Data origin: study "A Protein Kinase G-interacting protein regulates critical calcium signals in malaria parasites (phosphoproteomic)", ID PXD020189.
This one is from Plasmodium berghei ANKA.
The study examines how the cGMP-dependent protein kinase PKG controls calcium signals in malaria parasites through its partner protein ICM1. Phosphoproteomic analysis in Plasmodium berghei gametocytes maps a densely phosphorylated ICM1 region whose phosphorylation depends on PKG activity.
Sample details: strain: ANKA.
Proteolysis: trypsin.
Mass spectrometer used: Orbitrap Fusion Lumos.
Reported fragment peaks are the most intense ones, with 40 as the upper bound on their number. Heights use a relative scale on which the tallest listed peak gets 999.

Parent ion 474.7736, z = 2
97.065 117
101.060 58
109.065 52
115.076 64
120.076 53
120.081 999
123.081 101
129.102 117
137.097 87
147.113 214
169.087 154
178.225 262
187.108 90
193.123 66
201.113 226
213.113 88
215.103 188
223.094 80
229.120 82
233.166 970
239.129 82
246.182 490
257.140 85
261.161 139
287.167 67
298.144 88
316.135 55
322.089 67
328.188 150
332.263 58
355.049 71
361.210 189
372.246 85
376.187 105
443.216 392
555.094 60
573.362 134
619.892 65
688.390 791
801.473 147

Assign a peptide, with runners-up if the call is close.
- FIDVIDVK, probability 0.99

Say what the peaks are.
120.081 = F immonium, 129.102 = y1-H2O, 147.113 = y1, 187.108 = int. DV-CO, 215.103 = int. DV, 229.120 = int. ID, 233.166 = a2, 246.182 = y2, 261.161 = b2, 328.188 = int. IDV, 361.210 = y3, 376.187 = b3, 443.216 = int. DVID, 573.362 = y5, 688.390 = y6, 801.473 = y7

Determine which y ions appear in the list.
y1, y2, y3, y5, y6 and y7.

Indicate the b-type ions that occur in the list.
b2 and b3.

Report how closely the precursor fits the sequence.
Calculation gives m/z 474.7737, hence an error of -0.1 ppm.

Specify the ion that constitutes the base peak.
Ion: F immonium. m/z: 120.081. Corresponds to the immonium ion of phenylalanine.